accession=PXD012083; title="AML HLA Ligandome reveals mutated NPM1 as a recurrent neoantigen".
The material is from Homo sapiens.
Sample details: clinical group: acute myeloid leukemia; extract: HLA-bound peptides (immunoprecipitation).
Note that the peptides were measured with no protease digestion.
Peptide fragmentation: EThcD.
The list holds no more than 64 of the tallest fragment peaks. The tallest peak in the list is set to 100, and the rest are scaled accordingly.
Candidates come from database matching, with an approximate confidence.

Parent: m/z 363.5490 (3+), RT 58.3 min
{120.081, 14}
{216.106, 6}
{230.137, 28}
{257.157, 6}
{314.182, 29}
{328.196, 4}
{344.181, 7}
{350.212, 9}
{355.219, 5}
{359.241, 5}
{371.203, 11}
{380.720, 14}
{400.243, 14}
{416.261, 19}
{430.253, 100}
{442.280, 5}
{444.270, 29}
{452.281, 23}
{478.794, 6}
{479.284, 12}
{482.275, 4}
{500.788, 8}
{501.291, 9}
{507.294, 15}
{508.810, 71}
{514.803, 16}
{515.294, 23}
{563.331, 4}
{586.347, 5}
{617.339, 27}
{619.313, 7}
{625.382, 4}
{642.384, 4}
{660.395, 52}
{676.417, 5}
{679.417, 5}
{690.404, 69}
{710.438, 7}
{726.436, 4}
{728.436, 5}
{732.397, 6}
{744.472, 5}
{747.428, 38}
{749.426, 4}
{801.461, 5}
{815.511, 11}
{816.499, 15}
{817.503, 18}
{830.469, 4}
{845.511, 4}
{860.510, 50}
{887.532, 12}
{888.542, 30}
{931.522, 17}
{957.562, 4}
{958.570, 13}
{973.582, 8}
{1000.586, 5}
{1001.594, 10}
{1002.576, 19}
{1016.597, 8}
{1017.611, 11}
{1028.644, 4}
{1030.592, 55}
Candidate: ANARLFGIRA
ID confidence: 0.99
PTMs: none | Formula: C48H81N17O12 | Error: +0.1 ppm | Intensity explained: 59% | Bonds covered: 9 of 9 | Protein: Large ribosomal subunit protein eL13 (RPL13, P26373) | Location: 187-196 | Species: Homo sapiens | Observed mass: 1087.625 Da | Order not fixed by the main ion series: none
Ions assigned:
ion	m/z
c4	430.253
c9^2	508.810
c6	690.404
z6	660.395
c8	860.510
c7	747.428
z8+H	888.542
z8^2	444.270
z2	230.137
y8^2	452.281
y4	416.261
z7+H	817.503
z7	816.499
z4	400.243
immonium F	120.081
z8	887.532
z9^2	501.291
y9-NH3^2	500.788
y6	676.417
y3	359.241
y5	563.331